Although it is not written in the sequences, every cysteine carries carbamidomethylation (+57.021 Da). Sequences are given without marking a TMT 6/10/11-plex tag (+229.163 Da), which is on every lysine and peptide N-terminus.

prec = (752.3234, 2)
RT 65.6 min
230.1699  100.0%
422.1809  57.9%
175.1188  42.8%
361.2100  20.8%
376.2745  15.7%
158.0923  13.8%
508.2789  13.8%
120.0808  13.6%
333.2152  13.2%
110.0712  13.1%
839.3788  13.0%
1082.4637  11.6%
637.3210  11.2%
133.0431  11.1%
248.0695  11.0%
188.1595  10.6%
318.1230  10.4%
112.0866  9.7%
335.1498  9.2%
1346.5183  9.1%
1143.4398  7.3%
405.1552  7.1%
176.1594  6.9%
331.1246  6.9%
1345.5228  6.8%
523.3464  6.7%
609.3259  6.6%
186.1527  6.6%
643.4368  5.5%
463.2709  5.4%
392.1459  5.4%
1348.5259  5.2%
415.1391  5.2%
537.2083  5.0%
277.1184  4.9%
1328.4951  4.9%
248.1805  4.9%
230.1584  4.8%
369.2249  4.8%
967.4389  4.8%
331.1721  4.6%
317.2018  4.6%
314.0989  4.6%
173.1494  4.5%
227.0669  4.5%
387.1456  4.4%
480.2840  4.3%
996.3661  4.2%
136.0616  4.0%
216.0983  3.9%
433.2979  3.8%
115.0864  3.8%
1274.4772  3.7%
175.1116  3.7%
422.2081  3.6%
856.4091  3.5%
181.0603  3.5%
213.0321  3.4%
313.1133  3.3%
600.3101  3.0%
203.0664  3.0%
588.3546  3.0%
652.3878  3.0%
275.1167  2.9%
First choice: MFEDSQDSCR, probability 99%
Chemical formula: C57[13C]4H95N16[15N]O23S2
Monoisotopic mass: 1502.6333 Da
Precursor mass error: -0.7 ppm
Bonds covered: 8 of 9
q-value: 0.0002
From protein: Nuclear autoantigen Sp-100 (SP100, P23497)
Order taken from the database: D4-S5
Fragment assignments: 112.0866: imm R-NH3, 120.0808: imm F, 133.0431: imm C(cam), 158.0923: y1-NH3, 175.1188: y1, 203.0664: internal-DS, 216.0983: internal-SQ, 230.1699: cleaved tag, 248.0695: internal-SC, 277.1184: internal-FE, 313.1133: internal-DSQ-H2O, 318.1230: y2-NH3, 331.1246: internal-DSQ, 333.2152: a1, 335.1498: y2, 361.2100: b1, 392.1459: internal-FED, 405.1552: y3-NH3, 422.1809: y3, 480.2840: a2, 508.2789: b2, 537.2083: y4, 609.3259: a3, 637.3210: b3, 839.3788: b5, 967.4389: b6, 996.3661: y8, 1082.4637: b7, 1143.4398: y9

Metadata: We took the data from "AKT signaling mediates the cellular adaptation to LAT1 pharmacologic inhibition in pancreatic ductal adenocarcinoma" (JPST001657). Material from Homo sapiens was analysed. Sample details: strain: MIA PaCa-2; material: cells. Proteins were proteolysed with trypsin. The measurements were made on Q Exactive.